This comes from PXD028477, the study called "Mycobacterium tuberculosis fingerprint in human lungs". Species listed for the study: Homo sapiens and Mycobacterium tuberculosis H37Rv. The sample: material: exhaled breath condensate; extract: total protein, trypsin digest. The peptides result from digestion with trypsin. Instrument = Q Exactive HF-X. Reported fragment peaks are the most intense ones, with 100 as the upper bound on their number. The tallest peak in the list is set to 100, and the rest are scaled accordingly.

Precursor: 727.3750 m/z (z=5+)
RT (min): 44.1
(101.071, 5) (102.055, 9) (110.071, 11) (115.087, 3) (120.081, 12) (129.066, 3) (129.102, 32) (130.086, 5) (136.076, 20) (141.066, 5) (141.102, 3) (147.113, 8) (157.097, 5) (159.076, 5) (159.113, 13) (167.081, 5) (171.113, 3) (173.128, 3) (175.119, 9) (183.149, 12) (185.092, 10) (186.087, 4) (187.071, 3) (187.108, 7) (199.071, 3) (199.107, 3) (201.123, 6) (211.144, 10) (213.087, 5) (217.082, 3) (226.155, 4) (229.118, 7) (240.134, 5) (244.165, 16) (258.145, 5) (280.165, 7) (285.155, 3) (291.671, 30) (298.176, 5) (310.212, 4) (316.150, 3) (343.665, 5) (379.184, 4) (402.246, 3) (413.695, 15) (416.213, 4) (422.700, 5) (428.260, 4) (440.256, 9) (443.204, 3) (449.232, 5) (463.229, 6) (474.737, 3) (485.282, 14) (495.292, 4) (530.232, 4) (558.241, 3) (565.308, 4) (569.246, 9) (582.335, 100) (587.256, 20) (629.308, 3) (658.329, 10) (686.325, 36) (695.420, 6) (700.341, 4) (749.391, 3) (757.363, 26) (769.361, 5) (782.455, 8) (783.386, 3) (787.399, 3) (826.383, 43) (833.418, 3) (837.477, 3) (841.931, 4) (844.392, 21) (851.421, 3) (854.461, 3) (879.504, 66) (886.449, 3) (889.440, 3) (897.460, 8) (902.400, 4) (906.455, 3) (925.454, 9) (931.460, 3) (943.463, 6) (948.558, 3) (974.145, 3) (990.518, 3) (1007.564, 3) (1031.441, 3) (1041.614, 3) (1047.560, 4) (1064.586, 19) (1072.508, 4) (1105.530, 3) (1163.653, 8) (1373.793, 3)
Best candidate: [+57.0215]-HTFSGVASVESSSGEAFHVGKTPIVGQPSIPGGPVR
Posterior probability: 60%
Other contenders: H[+57.0215]TFSGVASVESSSGEAFHVGKTPIVGQPSIPGGPVR 15%
These differ only in where the modification sits.
Precursor neutral mass: 3631.839 Da
Assignments for the first candidate:
Imm-Q	101.07
Imm-E	102.06
Imm-H	110.07
Imm-F	120.08
int. GV-CO	129.10
int. AS-H2O	141.07
int. GV	157.10
int. AS	159.08
int. SV-CO	159.11
int. PS-H2O	167.08
int. VA	171.11
int. SI-CO	173.13
y1	175.12
int. PI-CO	183.15
int. PS	185.09
int. GQ	186.09
int. GE	187.07
int. SV	187.11
int. ES-H2O	199.07
int. TP	199.11
int. SI	201.12
int. PI	211.14
int. ES	217.08
int. VE	229.12
int. VAS-H2O	240.13
int. VAS	258.15
int. PSI-H2O	280.17
int. VGQ	285.16
y6^2+	291.67
int. PSI	298.18
int. PIV	310.21
int. SVE	316.15
b6^2+	343.67
b7^2+	379.18
b8-H2O^2+	413.70
b8^2+	422.70
y4	428.26
y9^2+	440.26
b3	443.20
b9-H2O^2+	463.23
y5	485.28
int. PIVGQ	495.29
b4	530.23
y6-NH3	565.31
b5-H2O	569.25
y6	582.34
b5	587.26
a6	658.33
b6	686.33
y7	695.42
b7	757.36
y8	782.46
b8-H2O	826.38
b8	844.39
y26^3+	854.46
y9	879.50
y27^3+	897.46
b9-H2O	925.45
b9	943.46
y10	1007.56
y11-NH3	1047.56
y11	1064.59
b10	1072.51
y12	1163.65
y14	1373.79